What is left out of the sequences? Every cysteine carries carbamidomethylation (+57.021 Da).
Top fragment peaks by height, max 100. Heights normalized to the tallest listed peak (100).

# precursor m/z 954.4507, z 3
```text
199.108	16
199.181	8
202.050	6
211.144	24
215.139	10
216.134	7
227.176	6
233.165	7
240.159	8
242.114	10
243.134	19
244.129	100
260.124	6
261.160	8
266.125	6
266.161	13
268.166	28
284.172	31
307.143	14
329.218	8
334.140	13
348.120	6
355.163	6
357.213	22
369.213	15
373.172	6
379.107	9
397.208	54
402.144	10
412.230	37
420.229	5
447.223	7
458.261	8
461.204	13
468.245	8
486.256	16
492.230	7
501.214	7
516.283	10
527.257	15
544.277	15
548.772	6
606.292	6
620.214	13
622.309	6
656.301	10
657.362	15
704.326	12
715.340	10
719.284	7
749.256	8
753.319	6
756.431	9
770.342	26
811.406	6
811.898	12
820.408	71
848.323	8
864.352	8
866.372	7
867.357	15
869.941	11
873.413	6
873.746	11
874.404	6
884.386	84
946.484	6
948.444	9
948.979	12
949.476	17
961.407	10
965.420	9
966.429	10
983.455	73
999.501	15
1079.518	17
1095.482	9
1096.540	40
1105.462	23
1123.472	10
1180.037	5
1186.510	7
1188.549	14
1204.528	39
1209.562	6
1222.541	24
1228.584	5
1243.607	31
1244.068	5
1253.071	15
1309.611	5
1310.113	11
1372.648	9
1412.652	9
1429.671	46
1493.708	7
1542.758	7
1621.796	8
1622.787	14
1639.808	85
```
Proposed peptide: SGVLEW(diox)CTGTVPIGEFLVNNEDGAHK 0.90
Modifications: dioxidation on W6; Chemical formula: C124H189N33O43S; Precursor error: -1.2 ppm; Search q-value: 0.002; From protein: Serine-protein kinase ATM (ATM, Q13315); Residues the ladder does not order: S1-V3, G9-T10, G23-A24, H25-K26
Peak identities:
b3 244.129
y15 1639.808
y8 884.386
y9 983.455
y15^2 820.408
internal-PIGE 397.208
y13 1429.671
y10 1096.540
b11-H2O 1204.528
y4 412.230
y11 1243.607
y2 284.172
internal-PIG 268.166
y7 770.342
b11 1222.541
internal-PI 211.144
b10-H2O 1105.462
b4 357.213
internal-LE 243.134
y18^2 M+1 949.476
y20^2 1079.518
b5 486.256
y8-NH3 867.357
internal-PIGEFL 657.362
y19^2 999.501
y22^2 1253.071
internal-PIGEF 544.277
y5 527.257
y15-NH3 1622.787
y21^2 1188.549
internal-GEF 334.140
internal-LEW(diox) 461.204
y2-H2O 266.161
y18^2 948.979
b6 704.326
y15-NH3^2 811.898
y23^3 M+1 873.746
y16^2 869.941
y23^2 M+1 1310.113
y13^2 715.340
y9-NH3 966.429
b10 1123.472
y6 656.301
internal-LE-CO 215.139
internal-TGT-H2O 242.114
y12 1372.648
y13-NH3 1412.652
internal-W(diox)C 379.107
p-H2O^3 948.444
a10 1095.482
a4 329.218
internal-FL 261.160
a5 458.261
y15-H2O 1621.796
b5-H2O 468.245
b7 864.352
y14 1542.758
internal-FL-CO 233.165
y9^2 492.230
y8-H2O 866.372
internal-IGEF 447.223
a3 216.134
y11^2 622.309
internal-EW(diox) 348.120
y23^3 873.413
y10^2 548.772
internal-TGT 260.124
internal-GAH 266.125
y7-NH3 753.319
y15-H2O^2 811.406
y23^2 1309.611
y21-NH3^2 1180.037
y22-H2O^2 1244.068

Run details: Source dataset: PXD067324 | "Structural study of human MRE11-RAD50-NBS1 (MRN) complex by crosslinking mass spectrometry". The sample analysed here came from Homo sapiens. The sample: material: purified recombinant MRN complex with ATM and DNA; strain: Expi293F (expression host); treatment: BS3 crosslinking with 80 bp dsDNA, ATP and ATM; extract: in-gel trypsin digest. Digested with trypsin. Run on Orbitrap Exploris 480. Charge deconvolution was applied to those fragments whose charge was readable.